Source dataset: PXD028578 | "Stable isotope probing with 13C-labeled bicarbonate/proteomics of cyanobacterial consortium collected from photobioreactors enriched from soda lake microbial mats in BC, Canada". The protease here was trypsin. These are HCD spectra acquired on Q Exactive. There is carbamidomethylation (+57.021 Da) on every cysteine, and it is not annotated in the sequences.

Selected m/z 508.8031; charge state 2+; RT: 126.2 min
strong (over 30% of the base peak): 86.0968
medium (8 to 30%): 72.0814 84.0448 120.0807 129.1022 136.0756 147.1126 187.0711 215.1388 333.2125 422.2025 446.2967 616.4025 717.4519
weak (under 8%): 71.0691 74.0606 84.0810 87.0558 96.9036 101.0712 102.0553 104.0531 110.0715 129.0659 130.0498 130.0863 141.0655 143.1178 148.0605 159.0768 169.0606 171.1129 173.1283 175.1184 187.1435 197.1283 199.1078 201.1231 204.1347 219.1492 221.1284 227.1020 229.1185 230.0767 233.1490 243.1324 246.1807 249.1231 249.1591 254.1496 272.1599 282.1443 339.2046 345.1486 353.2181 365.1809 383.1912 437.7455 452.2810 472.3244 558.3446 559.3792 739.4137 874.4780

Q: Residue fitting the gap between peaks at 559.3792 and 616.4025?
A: Difference 57.0233, in line with glycine (G) (residue mass 57.0215).

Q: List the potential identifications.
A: EGLTGIISVK
P(correct): 0.99
Close rivals: nothing close

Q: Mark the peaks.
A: 147.1126 y1 | 246.1807 y2 | 333.2125 y3 | 446.2967 y4 | 559.3792 y5 | 616.4025 y6 | 717.4519 y7 | 187.0711 b2 | 129.1022 y1-H2O | 130.0863 y1-NH3 | 169.0606 b2-H2O | 282.1443 b3-H2O | 383.1912 b4-H2O | 102.0553 a1 | 159.0768 a2 | 272.1599 a3 | 143.1178 int(GL-CO) | 171.1129 int(GL) | 173.1283 int(IS-CO) | 187.1435 int(LT-CO) | 197.1283 int(LT-H2O) | 201.1231 int(IS) | 215.1388 int(LT) | 72.0814 immonium V | 74.0606 immonium T | 84.0448 immonium E-H2O | 84.0810 immonium K-NH3 | 86.0968 immonium L/I

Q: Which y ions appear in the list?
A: y1, y2, y3, y4, y5, y6 and y7.

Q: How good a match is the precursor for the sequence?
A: Theoretical m/z 508.8030; mass error +0.3 ppm.

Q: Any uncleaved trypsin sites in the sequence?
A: Missed cleavages: none.